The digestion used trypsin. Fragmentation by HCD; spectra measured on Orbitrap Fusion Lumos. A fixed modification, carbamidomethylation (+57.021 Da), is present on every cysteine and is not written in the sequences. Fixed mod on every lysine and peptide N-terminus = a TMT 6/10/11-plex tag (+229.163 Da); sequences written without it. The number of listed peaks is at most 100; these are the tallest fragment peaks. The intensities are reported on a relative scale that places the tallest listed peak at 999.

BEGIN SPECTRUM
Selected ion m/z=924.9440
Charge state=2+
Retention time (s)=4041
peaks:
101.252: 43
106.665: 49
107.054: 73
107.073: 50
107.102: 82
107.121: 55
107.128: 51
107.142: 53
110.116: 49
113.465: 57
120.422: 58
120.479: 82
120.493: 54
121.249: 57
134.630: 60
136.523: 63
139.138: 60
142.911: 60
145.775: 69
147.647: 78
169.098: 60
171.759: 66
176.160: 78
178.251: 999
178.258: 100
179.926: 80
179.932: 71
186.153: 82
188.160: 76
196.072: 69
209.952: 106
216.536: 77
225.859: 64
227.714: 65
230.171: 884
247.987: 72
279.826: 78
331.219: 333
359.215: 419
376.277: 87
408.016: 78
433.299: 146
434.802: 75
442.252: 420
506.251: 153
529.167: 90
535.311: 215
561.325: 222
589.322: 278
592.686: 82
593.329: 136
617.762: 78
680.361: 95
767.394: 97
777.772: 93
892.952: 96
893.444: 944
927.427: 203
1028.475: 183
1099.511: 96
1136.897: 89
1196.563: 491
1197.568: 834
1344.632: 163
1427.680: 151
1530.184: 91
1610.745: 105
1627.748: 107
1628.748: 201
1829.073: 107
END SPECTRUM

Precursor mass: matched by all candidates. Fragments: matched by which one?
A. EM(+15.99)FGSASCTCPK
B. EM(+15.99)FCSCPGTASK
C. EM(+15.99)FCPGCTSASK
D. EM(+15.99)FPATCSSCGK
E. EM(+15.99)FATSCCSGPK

EM(+15.99)FPATCSSCGK, labeled D. b and y ions matched to peaks: 4 for A, 4 for B, 4 for C, 11 for D and 4 for E.

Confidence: almost certain
Explained peaks:
m/z 230.171: intact tag
m/z 1196.563: y9
m/z 442.252: b2-CH4SO
m/z 359.215: b1
m/z 331.219: a1
m/z 589.322: b3-CH4SO
m/z 927.427: y6
m/z 1028.475: y7
m/z 506.251: b2
m/z 433.299: y2
m/z 593.329: y3
m/z 767.394: y5
m/z 1099.511: y8
m/z 680.361: y4
m/z 376.277: y1